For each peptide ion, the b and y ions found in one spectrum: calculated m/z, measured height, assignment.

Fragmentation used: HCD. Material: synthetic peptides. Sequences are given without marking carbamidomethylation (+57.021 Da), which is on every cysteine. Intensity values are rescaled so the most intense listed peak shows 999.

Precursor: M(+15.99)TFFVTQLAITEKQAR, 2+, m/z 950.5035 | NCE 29
1258.711  999 "y11"
916.521  607 "y8"
1357.780  515 "y12"
1029.605  469 "y9"
732.400  391 "y6"
249.090  391 "b2"
1157.664  329 "y10"
1504.848  322 "y13"
396.159  284 "b3"
845.484  254 "y7"
543.227  232 "b4"
826.462  208 "y14++"
629.859  158 "y11++"
175.119  139 "y1"
502.310  106 "y4"
1651.917  96 "y14"
631.352  92 "y5"
876.986  88 "y15++"

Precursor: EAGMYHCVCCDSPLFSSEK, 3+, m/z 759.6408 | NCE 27
807.425  999 "y7"
1038.918  532 "y17++"
894.457  469 "y8"
404.216  429 "y7++"
1009.484  421 "y9"
1169.514  398 "y10"
147.113  362 "y1"
597.288  311 "y5"
948.370  293 "b8"
710.372  258 "y6"
450.219  248 "y4"
863.355  225 "y14++"
363.187  166 "y3"

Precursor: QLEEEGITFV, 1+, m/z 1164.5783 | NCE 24
799.383  999 "b7"
900.431  603 "b8"
1047.499  436 "b9"
686.299  328 "b6"
629.278  203 "b5"
665.350  127 "y6"
923.436  103 "y8"
794.393  72 "y7"
500.235  66 "b4"
371.193  56 "b3"

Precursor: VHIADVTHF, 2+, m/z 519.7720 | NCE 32
237.135  999 "b2"
802.409  603 "y7"
303.145  547 "y2"
470.238  508 "y8++"
689.325  438 "y6"
350.219  214 "b3"
166.086  200 "y1"
404.193  189 "y3"
503.261  95 "y4"
437.233  93 "b8++"
536.283  87 "b5"
618.288  68 "y5"
635.351  65 "b6"
736.399  45 "b7"
421.256  29 "b4"

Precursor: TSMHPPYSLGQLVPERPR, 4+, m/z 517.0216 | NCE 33
526.304  999 "y9++"
804.946  578 "y14++"
626.362  373 "y11++"
654.368  334 "y5"
536.967  244 "y14+++"
582.846  229 "y10++"
756.420  213 "y13++"
327.688  194 "y5++"
497.793  172 "y8++"
433.764  163 "y7++"
901.387  148 "b8"
377.222  118 "y6++"
457.186  97 "b4"
707.894  96 "y12++"
428.273  70 "y3"
189.087  62 "b2"
582.653  61 "y15+++"
272.172  57 "y2"
814.355  55 "b7"
753.437  54 "y6"
175.119  41 "y1"
554.239  37 "b5"
214.640  37 "y3++"
504.616  35 "y13+++"
651.292  26 "b6"
866.521  14 "y7"
1014.471  13 "b9"
451.197  10 "b8++"
326.150  8 "b6++"
277.623  8 "b5++"
407.681  6 "b7++"

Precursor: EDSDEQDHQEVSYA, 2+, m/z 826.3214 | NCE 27
253.118  999 "y2"
1312.492  785 "b11"
1213.424  567 "b10"
1399.524  437 "b12"
607.216  289 "b10++"
340.150  287 "y3"
1084.381  213 "b9"
245.077  183 "b2"
700.266  151 "b12++"
656.750  142 "b11++"
956.323  112 "b8"
332.109  85 "b3"
447.136  58 "b4"
542.694  54 "b9++"
948.406  46 "y8"
1407.566  46 "y12"
439.219  45 "y4"
576.178  43 "b5"
833.379  40 "y7"
704.237  34 "b6"
1320.534  34 "y11"
1205.507  33 "y10"
1076.464  31 "y9"
781.797  28 "b13++"
819.264  20 "b7"
478.665  9 "b8++"